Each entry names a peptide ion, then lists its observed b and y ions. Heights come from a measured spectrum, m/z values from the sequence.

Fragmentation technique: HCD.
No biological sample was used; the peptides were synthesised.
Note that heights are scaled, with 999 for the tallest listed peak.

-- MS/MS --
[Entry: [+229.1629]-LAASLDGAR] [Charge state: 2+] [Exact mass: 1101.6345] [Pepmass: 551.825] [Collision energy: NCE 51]
mass/charge;rel_int;assignment
175.119;919;y1
246.156;50;y2
303.178;999;y3
343.254;380;b1
414.291;420;b2
418.204;30;y4
485.328;370;b3
531.289;20;y5
572.361;300;b4
618.321;20;y6
685.445;20;b5
689.358;10;y7
760.395;30;y8
800.472;50;b6

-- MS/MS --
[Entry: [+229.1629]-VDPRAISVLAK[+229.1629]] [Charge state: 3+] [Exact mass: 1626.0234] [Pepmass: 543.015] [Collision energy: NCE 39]
mass/charge;rel_int;assignment
329.239;50;b1
376.276;40;y1
444.266;779;b2
447.313;50;y2
560.397;40;y3
592.390;999;y9²⁺
659.465;10;y4
746.497;20;y5
930.619;10;y7

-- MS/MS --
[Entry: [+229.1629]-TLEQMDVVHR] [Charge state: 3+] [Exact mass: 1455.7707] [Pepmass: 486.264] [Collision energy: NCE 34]
mass/charge;rel_int;assignment
156.593;80;y2²⁺
175.119;480;y1
206.127;90;y3²⁺
255.661;90;y4²⁺
312.178;470;y2
313.174;140;y5²⁺
331.218;300;b1
378.695;60;y6²⁺
411.246;799;y3
444.302;819;b2
510.315;589;y4
573.345;999;b3
625.342;779;y5
701.403;549;b4
756.382;270;y6
832.444;30;b5
884.441;40;y7
947.471;160;b6
1046.539;30;b7
1145.607;10;b8

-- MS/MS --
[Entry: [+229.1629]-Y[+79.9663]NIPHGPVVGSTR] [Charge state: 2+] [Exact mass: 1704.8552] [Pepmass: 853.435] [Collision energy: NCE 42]
mass/charge;rel_int;assignment
175.119;180;y1
276.167;40;y2
420.220;150;y4
455.249;10;y9²⁺
473.200;360;b1
496.234;120;b6²⁺
503.775;10;y10²⁺
519.289;90;y5
544.760;30;b7²⁺
587.243;999;b2
594.294;50;b8²⁺
618.357;20;y6
672.339;639;b10²⁺
700.327;410;b3
715.410;160;y7
772.431;320;y8
797.380;30;b4
909.490;90;y9
934.439;60;b5
991.460;20;b6
1006.543;529;y10
1119.627;40;y11
1233.670;40;y12

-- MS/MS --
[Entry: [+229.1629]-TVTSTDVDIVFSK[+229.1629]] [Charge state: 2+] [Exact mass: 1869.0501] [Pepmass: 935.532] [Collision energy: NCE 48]
mass/charge;rel_int;assignment
331.218;999;b1
376.276;320;y1
430.286;440;b2
463.308;280;y2
531.334;300;b3
610.376;220;y3
618.366;140;b4
709.445;70;y4
719.414;60;b5
822.529;50;y5
834.441;500;b6
933.509;50;b7
1048.536;390;b8

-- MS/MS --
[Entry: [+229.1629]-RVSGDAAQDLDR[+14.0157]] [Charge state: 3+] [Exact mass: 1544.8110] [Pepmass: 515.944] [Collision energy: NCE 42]
mass/charge;rel_int;assignment
189.135;569;y1
193.639;60;b1²⁺
286.690;10;b3²⁺
304.162;80;y2
315.200;20;b4²⁺
372.714;999;b5²⁺
386.271;30;b1
408.232;120;b6²⁺
417.246;260;y3
443.751;110;b7²⁺
507.780;90;b8²⁺
532.273;200;y4
565.294;290;b9²⁺
629.393;20;b4
660.331;100;y5
679.349;50;b11²⁺
731.368;80;y6
744.420;120;b5
802.405;180;y7
815.457;60;b6
886.494;40;b7
974.454;20;y9
1061.486;20;y10
1129.580;10;b9
1160.554;10;y11

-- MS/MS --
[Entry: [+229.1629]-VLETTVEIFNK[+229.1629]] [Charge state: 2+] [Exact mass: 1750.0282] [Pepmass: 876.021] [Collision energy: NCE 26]
mass/charge;rel_int;assignment
329.239;999;b1
442.323;500;b2
571.365;500;b3
637.387;500;y3
879.514;500;y5
1001.572;500;b7
1180.677;500;y8
1422.804;500;y10

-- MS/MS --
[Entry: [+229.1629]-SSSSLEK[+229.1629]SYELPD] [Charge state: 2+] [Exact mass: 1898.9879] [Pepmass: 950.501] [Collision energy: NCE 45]
mass/charge;rel_int;assignment
231.098;999;y2
317.202;549;b1
344.182;60;y3
404.234;400;b2
491.266;430;b3
578.298;879;b4
589.345;370;b7²⁺
632.861;420;b8²⁺
691.382;609;b5
705.372;60;y10²⁺
714.393;190;b9²⁺
778.914;140;b10²⁺
820.425;689;b6
1080.578;70;y7
1177.683;60;b7

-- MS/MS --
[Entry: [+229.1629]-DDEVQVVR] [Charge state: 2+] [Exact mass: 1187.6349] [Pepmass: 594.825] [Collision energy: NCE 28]
mass/charge;rel_int;assignment
175.119;999;y1
274.187;110;y2
345.197;260;b1
373.256;60;y3
460.224;789;b2
501.314;60;y4
589.267;559;b3
600.383;430;y5
688.335;260;b4
729.425;659;y6
816.394;629;b5
844.452;290;y7
915.462;639;b6
1014.531;500;b7

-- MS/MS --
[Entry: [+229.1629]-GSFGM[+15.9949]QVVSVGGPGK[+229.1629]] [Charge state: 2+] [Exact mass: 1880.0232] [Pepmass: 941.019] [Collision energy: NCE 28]
mass/charge;rel_int;assignment
374.224;100;b2
376.276;400;y1
521.292;200;b3
530.350;400;y3
587.371;300;y4
644.393;999;y5
743.461;200;y6
830.493;799;y7
853.408;100;b6
929.562;500;y8
952.476;300;b7
1028.630;100;y9
1051.544;200;b8
1138.576;100;b9
1237.645;100;b10

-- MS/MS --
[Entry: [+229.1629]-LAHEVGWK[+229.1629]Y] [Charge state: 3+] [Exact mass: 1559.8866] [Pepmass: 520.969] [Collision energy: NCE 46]
mass/charge;rel_int;assignment
276.179;200;b3²⁺
340.700;90;b4²⁺
343.254;330;b1
414.291;999;b2
539.339;160;y2
551.350;250;b3
680.393;60;b4
725.418;30;y3
782.440;80;y4
881.508;20;y5

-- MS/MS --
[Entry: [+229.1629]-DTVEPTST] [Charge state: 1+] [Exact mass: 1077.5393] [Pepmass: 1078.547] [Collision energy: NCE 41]
mass/charge;rel_int;assignment
207.098;20;y2
345.197;649;b1
405.198;20;y4
446.245;999;b2
545.313;380;b3
674.356;230;b4
771.409;30;b5